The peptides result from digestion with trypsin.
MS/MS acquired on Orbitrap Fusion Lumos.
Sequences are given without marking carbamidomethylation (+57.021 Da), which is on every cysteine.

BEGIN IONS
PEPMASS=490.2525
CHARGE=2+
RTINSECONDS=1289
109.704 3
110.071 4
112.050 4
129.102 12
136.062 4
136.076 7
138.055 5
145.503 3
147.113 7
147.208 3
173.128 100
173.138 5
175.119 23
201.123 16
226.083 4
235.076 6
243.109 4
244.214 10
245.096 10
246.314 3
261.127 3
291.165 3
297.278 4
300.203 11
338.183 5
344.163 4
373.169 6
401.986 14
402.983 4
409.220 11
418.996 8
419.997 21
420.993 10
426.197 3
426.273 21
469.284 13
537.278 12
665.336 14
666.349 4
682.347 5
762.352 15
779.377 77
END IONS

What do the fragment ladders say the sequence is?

The neutral mass is 978.490 Da for the 2+ precursor at m/z 490.2525.

Series: y; read from: C-terminus; start: water plus a proton (19.018):
y1 175.119: +156.101 = R
y2 338.183: +163.064 = Y
y3 409.220: +71.037 = A
y4 537.278: +128.058 = Q
y5 665.336: +128.058 = Q
y6 779.377: +114.041 = N
From: last y ion; to: whole peptide (MH+); difference: 200.12 = a gap that may be L/I + S, or T + V (this step gives no order)

Partial sequence: [gap 200.12]NQQAYR.

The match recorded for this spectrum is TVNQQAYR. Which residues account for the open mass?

Gap 200.12 -> TV (200.116)
Whole peptide: calculated 978.488 Da, measured 978.490.

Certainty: 99%
Fragment assignments:
* 136.076 = imm. Y
* 173.128 = a2
* 175.119 = y1
* 201.123 = b2
* 243.109 = internal NQ
* 338.183 = y2
* 409.220 = y3
* 426.197 = b4-NH3
* 537.278 = y4
* 665.336 = y5
* 762.352 = y6-NH3
* 779.377 = y6